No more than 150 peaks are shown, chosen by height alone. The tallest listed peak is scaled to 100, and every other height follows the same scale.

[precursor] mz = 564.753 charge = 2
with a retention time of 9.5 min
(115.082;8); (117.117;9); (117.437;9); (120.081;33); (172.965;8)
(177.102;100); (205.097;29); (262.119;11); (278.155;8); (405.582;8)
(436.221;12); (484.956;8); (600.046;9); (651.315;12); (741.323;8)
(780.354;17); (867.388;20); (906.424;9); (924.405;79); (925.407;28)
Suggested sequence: GFGSENTSAMK
Confidence: very strong
Modified residues: none | Molecular formula: C46H73N13O18S | Calculated monoisotopic mass: 1127.4917 Da
Fragment ions:
  278.155 y2
  436.221 y4
  651.315 y6
  780.354 y7
  867.388 y8
  924.405 y9
  205.097 b2
  262.119 b3
  177.102 a2
  120.081 imm. F
  925.407 y9 iso1

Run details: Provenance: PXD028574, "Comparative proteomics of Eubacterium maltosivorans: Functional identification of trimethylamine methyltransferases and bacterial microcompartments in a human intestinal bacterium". This one is from Eubacterium maltosivorans. Sample details: material: cells; medium: basal medium with 2.5 g/L peptone and 2.5 g/L yeast extract; time: late exponential phase. Protease: trypsin. The fragmentation method was HCD, and the measurements were made on Orbitrap Exploris 480.